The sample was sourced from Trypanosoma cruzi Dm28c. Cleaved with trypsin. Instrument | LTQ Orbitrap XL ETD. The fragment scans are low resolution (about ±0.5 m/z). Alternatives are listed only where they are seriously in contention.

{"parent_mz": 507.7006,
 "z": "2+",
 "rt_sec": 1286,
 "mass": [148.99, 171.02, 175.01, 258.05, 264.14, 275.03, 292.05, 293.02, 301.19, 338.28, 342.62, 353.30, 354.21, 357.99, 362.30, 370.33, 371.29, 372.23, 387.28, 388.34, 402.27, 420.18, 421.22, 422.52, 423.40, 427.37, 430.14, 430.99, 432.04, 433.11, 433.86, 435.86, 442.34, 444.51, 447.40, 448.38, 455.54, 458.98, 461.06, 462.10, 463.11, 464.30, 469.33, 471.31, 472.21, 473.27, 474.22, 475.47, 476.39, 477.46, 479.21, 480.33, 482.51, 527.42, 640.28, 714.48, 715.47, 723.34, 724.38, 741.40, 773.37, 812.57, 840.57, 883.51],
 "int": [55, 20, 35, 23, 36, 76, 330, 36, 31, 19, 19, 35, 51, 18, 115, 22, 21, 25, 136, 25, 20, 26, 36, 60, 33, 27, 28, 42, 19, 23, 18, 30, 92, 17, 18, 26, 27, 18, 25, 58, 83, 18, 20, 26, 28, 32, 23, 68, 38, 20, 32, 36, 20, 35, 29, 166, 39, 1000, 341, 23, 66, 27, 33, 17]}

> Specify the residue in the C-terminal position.
Arginine, symbol R.

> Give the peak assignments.
175.01	y1 +R
463.11	y3 +C[+57.0215]Q
723.34	y5 +PY
362.30	y5^2+
442.34	y6^2+ +C[+57.0215]
292.05	b2 +MC[+57.0215]
264.14	a2
464.30	y3 isotope
724.38	y5 isotope

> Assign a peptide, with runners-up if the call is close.
MC[+57.0215]PYC[+57.0215]QR
Confidence: fairly high, 90%

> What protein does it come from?
Thiol-dependent reductase 1 (TCDM_06784, V5DBY4), residues 11 to 17.

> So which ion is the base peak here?
m/z 723.34 = y5; the last 5 residues (PYCQR), charge 1+.

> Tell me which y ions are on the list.
y1, y3, y5 and y6.